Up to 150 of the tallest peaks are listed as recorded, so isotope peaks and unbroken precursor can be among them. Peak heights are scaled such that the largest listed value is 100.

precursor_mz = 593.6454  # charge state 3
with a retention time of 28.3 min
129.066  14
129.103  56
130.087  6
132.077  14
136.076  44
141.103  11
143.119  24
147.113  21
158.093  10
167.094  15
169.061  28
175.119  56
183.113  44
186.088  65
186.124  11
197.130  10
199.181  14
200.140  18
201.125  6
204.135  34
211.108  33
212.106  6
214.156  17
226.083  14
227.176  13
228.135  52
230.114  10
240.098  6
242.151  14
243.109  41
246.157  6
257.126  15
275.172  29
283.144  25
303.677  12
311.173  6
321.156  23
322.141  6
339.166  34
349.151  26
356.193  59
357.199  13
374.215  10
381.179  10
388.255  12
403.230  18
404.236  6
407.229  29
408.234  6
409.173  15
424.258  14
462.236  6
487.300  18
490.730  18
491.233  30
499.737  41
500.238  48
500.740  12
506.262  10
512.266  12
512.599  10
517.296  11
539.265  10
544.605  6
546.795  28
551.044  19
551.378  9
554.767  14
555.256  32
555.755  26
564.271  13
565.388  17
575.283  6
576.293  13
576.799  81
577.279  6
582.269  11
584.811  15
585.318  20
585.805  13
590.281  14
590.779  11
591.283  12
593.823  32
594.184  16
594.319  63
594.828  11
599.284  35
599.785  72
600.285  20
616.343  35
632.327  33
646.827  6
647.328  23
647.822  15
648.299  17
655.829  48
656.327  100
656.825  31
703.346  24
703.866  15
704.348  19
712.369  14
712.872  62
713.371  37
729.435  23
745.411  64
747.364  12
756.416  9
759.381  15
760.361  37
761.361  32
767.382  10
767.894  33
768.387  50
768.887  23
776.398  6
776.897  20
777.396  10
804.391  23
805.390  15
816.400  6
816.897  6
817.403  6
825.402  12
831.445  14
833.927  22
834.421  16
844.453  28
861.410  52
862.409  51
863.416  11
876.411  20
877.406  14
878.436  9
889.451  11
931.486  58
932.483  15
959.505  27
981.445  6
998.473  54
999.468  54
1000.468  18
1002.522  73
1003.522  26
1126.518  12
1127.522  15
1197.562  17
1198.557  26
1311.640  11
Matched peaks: 175.119 (y1); 403.230 (y3); 575.283 (y4); 703.346 (y5); 760.361 (y6); 861.410 (y7); 998.473 (y8); 499.737 (y8^2); 1126.518 (y9); 1197.562 (y10); 599.284 (y10^2); 655.829 (y11^2); 712.369 (y12^2); 776.398 (y13^2); 228.135 (b2); 356.193 (b3); 158.093 (y1-NH3); 981.445 (y8-NH3); 490.730 (y8-H2O^2); 554.767 (y9-H2O^2); 555.256 (y9-NH3^2); 590.281 (y10-H2O^2); 646.827 (y11-H2O^2); 767.894 (y13-NH3^2); 211.108 (b2-NH3); 339.166 (b3-NH3); 200.140 (a2); 357.199 (b3 M+1); 404.236 (y3 M+1); 500.238 (y8^2 M+1); 500.740 (y8^2 M+2); 555.755 (y9-NH3^2 M+1); 590.779 (y10-H2O^2 M+1); 591.283 (y10-H2O^2 M+2); 704.348 (y5 M+1); 761.361 (y6 M+1); 862.409 (y7 M+1); 863.416 (y7 M+2); 999.468 (y8 M+1); 1000.468 (y8 M+2); 1127.522 (y9 M+1)
Possible peptides:
1. LNQLLAQHTGQD(cam)VER: 0.70

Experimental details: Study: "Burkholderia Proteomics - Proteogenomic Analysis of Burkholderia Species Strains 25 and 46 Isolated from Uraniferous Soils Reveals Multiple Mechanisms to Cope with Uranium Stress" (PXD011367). This sample is of Burkholderia sp. H5.7(2011) origin. Experimental condition: strain: SRS-46; genome: SAMN08567954; material: cells; treatment: uranyl nitrate; dose: 1000 µM uranium; time: 1 day; medium: 4 M medium with 0.04% yeast extract. The enzyme used for digestion was trypsin. Data were collected on Q Exactive.